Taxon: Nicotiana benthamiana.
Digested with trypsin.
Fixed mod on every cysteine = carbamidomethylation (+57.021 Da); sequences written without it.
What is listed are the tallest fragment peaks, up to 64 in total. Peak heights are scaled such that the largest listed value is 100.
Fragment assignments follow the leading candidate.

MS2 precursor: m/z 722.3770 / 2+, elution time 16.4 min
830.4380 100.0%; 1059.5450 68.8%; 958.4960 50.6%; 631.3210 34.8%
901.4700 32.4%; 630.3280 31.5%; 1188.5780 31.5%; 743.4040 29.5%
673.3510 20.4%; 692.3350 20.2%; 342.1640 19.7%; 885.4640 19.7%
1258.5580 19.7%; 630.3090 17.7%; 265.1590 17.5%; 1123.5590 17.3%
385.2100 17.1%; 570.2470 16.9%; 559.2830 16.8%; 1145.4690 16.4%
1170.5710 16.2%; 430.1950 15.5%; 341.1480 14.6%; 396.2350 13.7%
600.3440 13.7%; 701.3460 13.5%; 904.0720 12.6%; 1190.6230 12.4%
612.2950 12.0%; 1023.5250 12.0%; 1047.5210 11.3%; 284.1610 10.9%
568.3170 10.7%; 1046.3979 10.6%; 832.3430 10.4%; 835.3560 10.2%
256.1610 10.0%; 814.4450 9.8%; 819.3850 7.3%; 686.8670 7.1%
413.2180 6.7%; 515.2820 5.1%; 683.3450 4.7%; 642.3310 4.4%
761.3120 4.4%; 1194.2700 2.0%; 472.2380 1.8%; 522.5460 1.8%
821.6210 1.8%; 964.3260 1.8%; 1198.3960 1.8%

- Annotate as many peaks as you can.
  b3 256.1610, b4 385.2100, y5 559.2830, y6 630.3280, y13-H2O++ 642.3310, a8 673.3510, b8-H2O 683.3450, y14++ 686.8670, b8 701.3460, y7 743.4040, b9 814.4450, y8 830.4380, b10 885.4640, y9 901.4700, y10 958.4960, y11 1059.5450, y12-H2O 1170.5710, y12 1188.5780

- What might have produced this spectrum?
    AALETGASLAPAESR 99%